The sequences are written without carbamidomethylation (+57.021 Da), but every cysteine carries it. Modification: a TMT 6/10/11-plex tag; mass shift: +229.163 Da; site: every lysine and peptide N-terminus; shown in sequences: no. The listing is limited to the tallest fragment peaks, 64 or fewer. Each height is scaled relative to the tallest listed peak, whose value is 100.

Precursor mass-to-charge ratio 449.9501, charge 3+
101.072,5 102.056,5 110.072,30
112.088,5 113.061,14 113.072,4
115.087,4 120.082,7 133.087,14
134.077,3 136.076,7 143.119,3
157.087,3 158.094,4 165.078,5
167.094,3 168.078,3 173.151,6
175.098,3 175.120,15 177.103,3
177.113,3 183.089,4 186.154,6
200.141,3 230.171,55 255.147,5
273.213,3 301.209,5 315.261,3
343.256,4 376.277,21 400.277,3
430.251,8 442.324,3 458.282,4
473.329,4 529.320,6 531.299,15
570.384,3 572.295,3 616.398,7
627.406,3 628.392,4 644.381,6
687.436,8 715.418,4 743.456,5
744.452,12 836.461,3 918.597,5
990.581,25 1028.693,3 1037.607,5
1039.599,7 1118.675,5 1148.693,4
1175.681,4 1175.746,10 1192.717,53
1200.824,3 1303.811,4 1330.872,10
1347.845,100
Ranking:
1. AETIATRK (90%)
Modifications: only the fixed ones | Theoretical neutral mass: 1346.8287 Da | Precursor error: -0.2 ppm | Cleavages seen: 6 of 7 | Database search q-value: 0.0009 | Organism: Cupriavidus necator | Precursor neutral mass: 1346.828 Da | Order not shown by the fragments: T6-R7
Peak assignments: 102.056 (imm(E)), 112.088 (imm(R-NH3)), 230.171 (cleaved tag), 273.213 (a1), 301.209 (b1), 376.277 (y1), 400.277 (y5-H2O++), 430.251 (b2), 531.299 (b3), 616.398 (y3-NH3), 644.381 (b4), 687.436 (y4-NH3), 715.418 (b5), 918.597 (y6), 1347.845 (precursor)

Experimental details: The sample derives from Cupriavidus necator H16. Recorded for this sample: strain: H16; material: cells. Protease for the digest: trypsin. Measurements were performed with Q Exactive as the instrument. Multiply charged fragments may be listed at their singly charged m/z, since the data were charge-deconvoluted.